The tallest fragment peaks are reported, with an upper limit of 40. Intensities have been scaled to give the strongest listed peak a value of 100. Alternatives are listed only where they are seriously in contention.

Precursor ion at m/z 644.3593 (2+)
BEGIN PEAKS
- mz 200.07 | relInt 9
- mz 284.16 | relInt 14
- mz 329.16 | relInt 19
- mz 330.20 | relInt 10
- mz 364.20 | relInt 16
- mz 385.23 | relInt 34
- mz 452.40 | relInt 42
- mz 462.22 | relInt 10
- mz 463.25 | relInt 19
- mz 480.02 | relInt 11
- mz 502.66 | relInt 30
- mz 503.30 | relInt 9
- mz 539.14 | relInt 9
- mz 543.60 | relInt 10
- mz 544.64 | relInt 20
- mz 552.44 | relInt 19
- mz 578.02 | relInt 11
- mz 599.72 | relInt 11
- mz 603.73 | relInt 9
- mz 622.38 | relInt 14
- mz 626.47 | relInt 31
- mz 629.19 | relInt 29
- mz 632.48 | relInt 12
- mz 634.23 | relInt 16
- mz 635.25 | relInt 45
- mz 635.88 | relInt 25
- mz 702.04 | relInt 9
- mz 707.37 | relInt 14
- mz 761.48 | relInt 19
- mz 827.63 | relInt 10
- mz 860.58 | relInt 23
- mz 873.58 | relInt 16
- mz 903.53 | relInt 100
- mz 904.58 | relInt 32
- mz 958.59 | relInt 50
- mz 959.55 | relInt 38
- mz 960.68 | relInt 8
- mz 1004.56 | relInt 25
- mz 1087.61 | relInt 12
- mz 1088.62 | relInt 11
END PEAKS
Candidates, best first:
* ALVTPVSLM(+15.99)NAR: fairly confident, 90%
Chemical formula: C55H98N16O17S
Mass error: +1.9 ppm
Matched intensity: 38%
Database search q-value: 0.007
Source protein: Uncharacterized protein (Tb09.160.4750, Q38ET1)
Location: 101-112
Neutral mass: 1286.704 Da
Stretches of unproven order: A1-L2, P5-V6, S7-R12
Annotation: 284.16 [b3], 385.23 [b4], 452.40 [y8 2+], 552.44 [y10 2+], 635.25 [precursor-H2O 2+], 707.37 [y6], 903.53 [y8], 904.58 [y8 isotope], 1004.56 [y9]

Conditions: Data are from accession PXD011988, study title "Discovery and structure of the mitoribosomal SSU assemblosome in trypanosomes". Species: Trypanosoma brucei brucei TREU927. Reduction (TCEP), alkylation (iodoacetamide), Lys-C and trypsin digestion, Sep-Pak tC18 cleanup; LC-MS/MS on LTQ Orbitrap Elite, 120,000 resolution MS1, ion trap fragmentation. Conditions of this sample: strain: TREU927; material: affinity-purified mitoribosomal small subunit assembly intermediate. Digestion of the proteins employed trypsin. Instrument | LTQ Orbitrap Elite. The fragment scans are low resolution (about ±0.5 m/z).